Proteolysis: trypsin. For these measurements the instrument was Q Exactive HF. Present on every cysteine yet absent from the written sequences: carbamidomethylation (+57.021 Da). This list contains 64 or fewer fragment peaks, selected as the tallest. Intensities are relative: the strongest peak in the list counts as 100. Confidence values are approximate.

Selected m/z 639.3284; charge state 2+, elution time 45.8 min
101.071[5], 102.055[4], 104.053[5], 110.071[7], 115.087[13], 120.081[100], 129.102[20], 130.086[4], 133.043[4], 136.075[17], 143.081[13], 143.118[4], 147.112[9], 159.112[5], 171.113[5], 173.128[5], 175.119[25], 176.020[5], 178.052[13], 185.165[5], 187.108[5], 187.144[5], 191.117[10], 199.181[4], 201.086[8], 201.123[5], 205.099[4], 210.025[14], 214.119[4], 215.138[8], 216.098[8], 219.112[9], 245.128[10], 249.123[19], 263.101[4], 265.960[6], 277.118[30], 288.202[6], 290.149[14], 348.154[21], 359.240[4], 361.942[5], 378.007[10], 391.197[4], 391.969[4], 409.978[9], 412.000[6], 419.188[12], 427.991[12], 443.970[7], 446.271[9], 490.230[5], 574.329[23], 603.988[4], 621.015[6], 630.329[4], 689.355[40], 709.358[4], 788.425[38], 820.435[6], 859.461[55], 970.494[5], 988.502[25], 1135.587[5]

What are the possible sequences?
AAFEAVDQSAIR (0.99)

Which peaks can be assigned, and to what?
120.081 = imm(F), 859.461 = y8, 689.355 = y6, 788.425 = y7, 277.118 = internal-FE, 175.119 = y1, 988.502 = y9, 574.329 = y5, 348.154 = internal-AFE, 249.123 = internal-FE-CO, 290.149 = b3, 143.081 = b2, 115.087 = a2, 419.188 = b4, 191.117 = internal-AF-CO, 446.271 = y4, 219.112 = internal-AF, 216.098 = internal-QS, 201.086 = internal-EA, 288.202 = y2, 490.230 = b5, 171.113 = internal-AV, 970.494 = y9-H2O, 101.071 = imm(Q), 102.055 = imm(E), 391.197 = a4, 143.118 = internal-AV-CO, 359.240 = y3

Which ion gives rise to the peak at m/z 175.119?
The ion y1 gives the peak at m/z 175.119; it corresponds to the last residue (R), charge 1+.

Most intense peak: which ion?
The signal at m/z 120.081 corresponds to imm(F), namely the immonium ion of phenylalanine.

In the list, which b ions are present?
b2, b3, b4 and b5.